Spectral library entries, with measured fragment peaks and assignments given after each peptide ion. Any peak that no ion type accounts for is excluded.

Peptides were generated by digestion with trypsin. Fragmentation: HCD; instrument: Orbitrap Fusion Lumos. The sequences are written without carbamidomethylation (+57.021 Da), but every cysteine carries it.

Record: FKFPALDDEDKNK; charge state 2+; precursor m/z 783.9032
120.081 28 imm. F
129.103 86 y1-H2O
141.104 7 int(PA-CO)
169.098 9 int(PA)
245.130 10 int(FP)
258.161 8 b2-H2O
259.147 7 b2-NH3
261.156 17 y2
276.174 51 b2
389.255 18 y3
405.230 21 b3-H2O
423.243 67 b3
504.282 10 y4
572.781 13 y10++
633.326 10 y5
748.347 19 y6
863.377 15 y7
976.469 17 y8
1047.497 16 y9
1126.555 15 y10-H2O
1144.558 100 y10
1291.623 31 y11
Conf.: 0.99

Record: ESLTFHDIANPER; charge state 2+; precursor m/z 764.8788
110.072 11 imm. H
120.081 7 imm. F
175.120 29 y1
189.089 5 a2
199.073 12 b2-H2O
217.083 14 b2
253.095 13 int(HD)
285.136 8 int(FH)
312.155 12 b3-H2O
330.170 7 b3
366.179 6 int(HDI)
384.189 15 y3-NH3
401.217 22 y3
413.207 19 b4-H2O
431.219 6 b4
476.239 48 y8++
515.262 15 y4
549.776 6 y9++
586.299 28 y5
600.302 16 y10++
699.383 59 y6
755.872 42 prec-H2O++
756.360 6 prec-NH3++
812.359 7 b7-H2O
814.412 87 y7
830.372 12 b7
934.444 7 y8-NH3
951.471 100 y8
1098.544 49 y9
1199.582 29 y10
Conf.: 0.99

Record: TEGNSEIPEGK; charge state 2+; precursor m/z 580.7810
129.104 24 y1-H2O
203.104 48 a2
204.136 22 y2
231.099 25 b2
388.147 6 int(EGNS)
412.226 6 y4-H2O
430.233 100 y4
543.316 16 y5
672.365 6 y6
759.393 9 y7
873.449 6 y8
913.432 8 y9-NH3
930.463 35 y9
Conf.: 0.99

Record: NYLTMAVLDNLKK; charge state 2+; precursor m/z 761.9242
129.104 17 y1-H2O
130.087 12 y1-NH3
136.077 18 imm. Y
147.114 24 y1
187.146 11 int(LT-CO)
215.141 11 int(LT)
229.120 5 int(LD)
230.079 8 int(DN)
250.121 100 a2
275.209 8 y2
278.116 56 b2
304.135 6 int(TMA)
343.164 20 int(LDN)
373.192 10 b3-H2O
374.175 7 b3-NH3
391.201 51 b3
456.249 6 int(LDNL)
474.244 13 b4-H2O
492.253 11 b4
502.338 20 y4
617.371 16 y5
694.325 5 b6
730.453 32 y6
829.524 35 y7
900.560 56 y8
1031.602 50 y9
1114.635 5 y10-H2O
1132.650 93 y10
1227.722 5 y11-H2O
1245.735 45 y11
Conf.: 0.99

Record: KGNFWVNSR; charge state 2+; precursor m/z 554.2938
120.082 23 imm. F
169.098 5 b2-NH3
175.119 14 y1
262.153 6 y2
283.143 9 b3-NH3
319.143 5 int(GNF)
359.174 4 y3-NH3
376.200 7 y3
475.264 25 y4
545.783 18 prec-NH3++
644.318 6 y5-NH3
661.348 58 y5
808.416 36 y6
846.416 23 b7
905.439 8 y7-NH3
922.456 32 y7
979.482 100 y8
Conf.: 0.99